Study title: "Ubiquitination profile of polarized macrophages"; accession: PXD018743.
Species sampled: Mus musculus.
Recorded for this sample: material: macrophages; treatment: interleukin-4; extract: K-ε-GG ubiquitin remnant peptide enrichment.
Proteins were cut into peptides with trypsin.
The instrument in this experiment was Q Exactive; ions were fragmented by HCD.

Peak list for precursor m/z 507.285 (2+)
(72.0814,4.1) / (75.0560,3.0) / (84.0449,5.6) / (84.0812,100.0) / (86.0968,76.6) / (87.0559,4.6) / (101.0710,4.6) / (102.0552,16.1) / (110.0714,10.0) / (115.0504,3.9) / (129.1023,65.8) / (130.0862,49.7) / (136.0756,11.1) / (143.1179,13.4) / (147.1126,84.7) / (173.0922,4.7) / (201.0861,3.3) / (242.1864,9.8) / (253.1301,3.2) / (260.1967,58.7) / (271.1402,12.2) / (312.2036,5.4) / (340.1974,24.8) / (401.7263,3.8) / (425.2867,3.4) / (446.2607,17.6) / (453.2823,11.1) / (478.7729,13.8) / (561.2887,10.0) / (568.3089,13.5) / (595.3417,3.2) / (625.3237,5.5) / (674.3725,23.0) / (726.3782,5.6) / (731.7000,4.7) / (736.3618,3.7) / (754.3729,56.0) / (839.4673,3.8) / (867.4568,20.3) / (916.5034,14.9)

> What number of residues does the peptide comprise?
Residues: 8.

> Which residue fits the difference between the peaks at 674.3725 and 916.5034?
Observed difference: 242.1309. Matching residue: lysine (K) with a diglycine remnant of ubiquitin. Residue mass: 242.1379.

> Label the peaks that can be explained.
{"y1 +K": 147.1126, "y2 +L": 260.1967, "y4 +GE": 446.2607, "y5 +D": 561.2887, "y6 +I": 674.3725, "y7 +K(gg)": 916.5034, "b2 +PK(gg)": 340.1974, "b3 +I": 453.2823, "b4 +D": 568.3089, "b5 +G": 625.3237, "b6 +E": 754.3729, "b7 +L": 867.4568, "y1-H2O": 129.1023, "y1-NH3": 130.0862, "y2-H2O": 242.1864, "b6-H2O": 736.3618, "a2": 312.2036, "a3": 425.2867, "a6": 726.3782, "a7": 839.4673, "imm(E-H2O)": 84.0449, "imm(K-NH3)": 84.0812, "imm(L/I)": 86.0968, "imm(E)": 102.0552}

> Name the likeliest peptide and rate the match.
PK(gg)IDGELK
Chance of being right: 0.99
Also possible: none

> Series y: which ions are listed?
y1, y2, y4, y5, y6 and y7.

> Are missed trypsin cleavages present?
No.

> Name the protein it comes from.
Guanine nucleotide exchange factor VAV2 (Vav2, Q60992), residues 401 to 408; it is shared, with other genes numbering 1.

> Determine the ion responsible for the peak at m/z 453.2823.
The peak at m/z 453.2823 is assigned to b3, which represents the first 3 residues (PKI), charge 1+.